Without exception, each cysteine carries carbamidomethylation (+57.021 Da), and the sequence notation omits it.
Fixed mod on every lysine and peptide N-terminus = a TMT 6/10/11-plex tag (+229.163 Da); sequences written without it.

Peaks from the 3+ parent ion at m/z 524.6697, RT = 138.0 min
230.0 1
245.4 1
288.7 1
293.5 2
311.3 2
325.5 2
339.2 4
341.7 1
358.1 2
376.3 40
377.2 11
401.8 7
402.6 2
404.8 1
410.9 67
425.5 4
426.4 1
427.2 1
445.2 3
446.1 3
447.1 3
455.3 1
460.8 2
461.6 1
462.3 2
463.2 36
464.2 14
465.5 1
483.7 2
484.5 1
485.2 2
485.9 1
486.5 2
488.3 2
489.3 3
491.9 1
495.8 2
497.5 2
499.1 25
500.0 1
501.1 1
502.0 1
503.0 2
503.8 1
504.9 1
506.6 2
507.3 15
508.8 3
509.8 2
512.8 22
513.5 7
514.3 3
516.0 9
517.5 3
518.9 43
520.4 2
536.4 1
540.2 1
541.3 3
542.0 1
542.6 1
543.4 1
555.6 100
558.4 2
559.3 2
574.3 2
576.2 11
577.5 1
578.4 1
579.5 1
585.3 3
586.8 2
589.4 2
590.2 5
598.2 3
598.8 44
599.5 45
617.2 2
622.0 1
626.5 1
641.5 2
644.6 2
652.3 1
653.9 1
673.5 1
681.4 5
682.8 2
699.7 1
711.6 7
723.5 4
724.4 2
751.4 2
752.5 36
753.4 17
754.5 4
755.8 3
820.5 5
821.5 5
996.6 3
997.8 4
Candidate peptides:
- IGLPAAPFLSK: 0.99
Modifications: only the fixed ones
Molecular formula: C70[13C]8H128N14[15N]2O17
Calculated monoisotopic mass: 1570.9852 Da
Bond coverage: 7 of 10
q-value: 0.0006
Species: Mus musculus
Stretches of unproven order: I1-G2, L3-A5
Labelled peaks: 376.3 -> y1 +K, 463.2 -> y2 +S, 576.2 -> y3 +L, 723.5 -> y4 +F, 820.5 -> y5 +P, 410.9 -> y5++, 586.8 -> y9++, 681.4 -> b5, 752.5 -> b6 +A, 996.6 -> b8 +PF, 499.1 -> b8++, 555.6 -> b9++ +L, 598.8 -> b10++ +S, 558.4 -> y3-H2O, 518.9 -> precursor-H2O+++, 377.2 -> y1 isotope, 464.2 -> y2 isotope, 724.4 -> y4 isotope, 753.4 -> b6 isotope

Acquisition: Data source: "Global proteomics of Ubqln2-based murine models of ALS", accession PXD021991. The study's record names Homo sapiens and Mus musculus. Protease for the digest: trypsin. Peptide fragmentation: CID. Fragment m/z values are accurate only to about 0.5.